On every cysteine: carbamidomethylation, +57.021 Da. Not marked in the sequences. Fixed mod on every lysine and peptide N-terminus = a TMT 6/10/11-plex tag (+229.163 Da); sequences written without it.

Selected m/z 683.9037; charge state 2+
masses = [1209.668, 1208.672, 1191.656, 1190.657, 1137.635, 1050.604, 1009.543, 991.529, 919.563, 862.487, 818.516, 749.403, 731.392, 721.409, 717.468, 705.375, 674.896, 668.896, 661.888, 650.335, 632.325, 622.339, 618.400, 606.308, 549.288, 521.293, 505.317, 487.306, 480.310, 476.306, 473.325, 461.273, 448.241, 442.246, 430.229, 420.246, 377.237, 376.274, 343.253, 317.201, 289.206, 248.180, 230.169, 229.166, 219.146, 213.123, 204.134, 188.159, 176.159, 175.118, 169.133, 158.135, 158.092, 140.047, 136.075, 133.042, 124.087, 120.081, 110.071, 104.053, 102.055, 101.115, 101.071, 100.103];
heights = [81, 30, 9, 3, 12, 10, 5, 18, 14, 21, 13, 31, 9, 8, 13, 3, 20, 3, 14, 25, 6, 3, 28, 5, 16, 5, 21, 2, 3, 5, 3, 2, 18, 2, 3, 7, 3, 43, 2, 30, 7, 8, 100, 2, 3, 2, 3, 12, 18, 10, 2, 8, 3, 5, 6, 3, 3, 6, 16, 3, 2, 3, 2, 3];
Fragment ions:
376.274  y1 +K
505.317  y2 +E
618.400  y3 +L
717.468  y4 +V
818.516  y5 +T
919.563  y6 +T
1050.604  y7 +M
317.201  b1 +S
448.241  b2 +M
549.288  b3 +T
650.335  b4 +T
749.403  b5 +V
862.487  b6 +L
991.529  b7 +E
487.306  y2-H2O
430.229  b2-H2O
632.325  b4-H2O
731.392  b5-H2O
289.206  a1
420.246  a2
521.293  a3
622.339  a4
721.409  a5
674.896  precursor-H2O^2+
102.055  Imm-E
104.053  Imm-M
230.169  whole tag
ID: SMTTVLEK
Estimated probability: 99%
Modifications: only the fixed ones
Elemental formula: C54[13C]8H109N11[15N]2O18S
Theoretical neutral mass: 1365.7943 Da
Bond coverage: 7 of 7
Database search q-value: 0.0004
Protein match: Calcium-transporting ATPase (NEMVEDRAFT_v1g166010, A7S3H9)
Location: 521-528
Residues whose order the peaks leave open: none

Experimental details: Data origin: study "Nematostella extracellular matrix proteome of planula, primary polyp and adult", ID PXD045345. The specimen is from Nematostella vectensis. The sample: material: decellularized mesoglea (extracellular matrix). Peptides were generated by digestion with trypsin. The mass spectrometer used for acquisition was Q Exactive.